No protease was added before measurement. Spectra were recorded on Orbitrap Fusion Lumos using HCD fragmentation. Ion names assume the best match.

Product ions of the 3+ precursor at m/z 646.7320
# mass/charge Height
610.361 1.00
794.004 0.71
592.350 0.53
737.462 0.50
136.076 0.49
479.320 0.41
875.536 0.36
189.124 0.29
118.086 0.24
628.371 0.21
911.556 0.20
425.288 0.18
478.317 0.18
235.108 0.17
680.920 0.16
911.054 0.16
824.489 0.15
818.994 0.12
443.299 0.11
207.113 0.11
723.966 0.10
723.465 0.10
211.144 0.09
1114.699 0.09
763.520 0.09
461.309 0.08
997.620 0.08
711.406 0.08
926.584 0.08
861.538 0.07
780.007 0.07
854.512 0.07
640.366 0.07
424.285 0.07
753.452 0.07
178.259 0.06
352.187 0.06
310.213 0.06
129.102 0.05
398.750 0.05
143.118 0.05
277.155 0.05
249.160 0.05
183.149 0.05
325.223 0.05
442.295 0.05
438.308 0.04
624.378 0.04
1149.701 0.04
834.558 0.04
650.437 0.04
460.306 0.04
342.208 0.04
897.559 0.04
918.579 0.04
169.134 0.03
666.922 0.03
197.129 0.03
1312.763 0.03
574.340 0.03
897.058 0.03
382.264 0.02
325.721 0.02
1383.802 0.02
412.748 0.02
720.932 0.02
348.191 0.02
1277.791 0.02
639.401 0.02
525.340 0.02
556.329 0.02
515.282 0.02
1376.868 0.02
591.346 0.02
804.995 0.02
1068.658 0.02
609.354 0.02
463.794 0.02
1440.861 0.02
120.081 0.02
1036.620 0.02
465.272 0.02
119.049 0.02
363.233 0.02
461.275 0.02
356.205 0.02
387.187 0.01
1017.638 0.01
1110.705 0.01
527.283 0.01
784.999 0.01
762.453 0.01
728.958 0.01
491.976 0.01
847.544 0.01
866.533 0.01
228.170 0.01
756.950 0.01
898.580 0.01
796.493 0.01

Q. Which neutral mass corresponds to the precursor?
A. Multiplying (m/z − 1.00728) by 3 gives a neutral mass of 1937.174 Da.

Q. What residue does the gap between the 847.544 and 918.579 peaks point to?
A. Gap 71.035: alanine (A), residue mass 71.037.

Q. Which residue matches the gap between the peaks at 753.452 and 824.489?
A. Here the gap is 71.037, a match for alanine (A) with its residue mass of 71.037.

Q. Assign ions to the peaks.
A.
y1 +V	118.086
y2 +A	189.124
y3 +Y	352.187
y4 +I	465.272
y7 +RLL	847.544
y8 +A	918.579
y9 +V	1017.638
y10 +P	1114.699
b2 +IP	211.144
b3 +V	310.213
b4 +K	438.308
b5 +S	525.340
b6 +D	640.366
b7 +I	753.452
b8 +A	824.489
b8(2+)	412.748
b9(2+) +P	461.275
b12(2+) +VAR	624.378
b13(2+) +L	680.920
b14(2+) +L	737.462
b15(2+) +I	794.004
b16(2+) +Y	875.536
b17(2+) +A	911.054
b15-18(2+)	784.999
b16-18(2+)	866.533
a2	183.149
a8	796.493
int(PV-28)	169.134
int(PV)	197.129
int(YA-28)	207.113
int(VK)	228.170
int(YA)	235.108
int(IY-28)	249.160
int(IY)	277.155
int(PVK)	325.223
int(IYA)	348.191
int(SDIA)	387.187
int(PVKSD)	527.283
int(PVARLL)	650.437
imm(Y)	136.076
b17(2+) M+1	911.556

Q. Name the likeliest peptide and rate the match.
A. IPVKSDIAPVARLLIYAV
Confidence: 99%
Other contenders: none close

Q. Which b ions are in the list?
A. b2, b3, b4, b5, b6, b7, b8, b9, b12, b13, b14, b15, b16 and b17.

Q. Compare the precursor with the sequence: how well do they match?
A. By calculation the m/z is 646.7311, which means an error of +1.4 ppm.

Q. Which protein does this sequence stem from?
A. Alpha-2-macroglobulin (A2M, P01023), residues 528 to 545.

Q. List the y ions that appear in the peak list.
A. y1, y2, y3, y4, y7, y8, y9 and y10.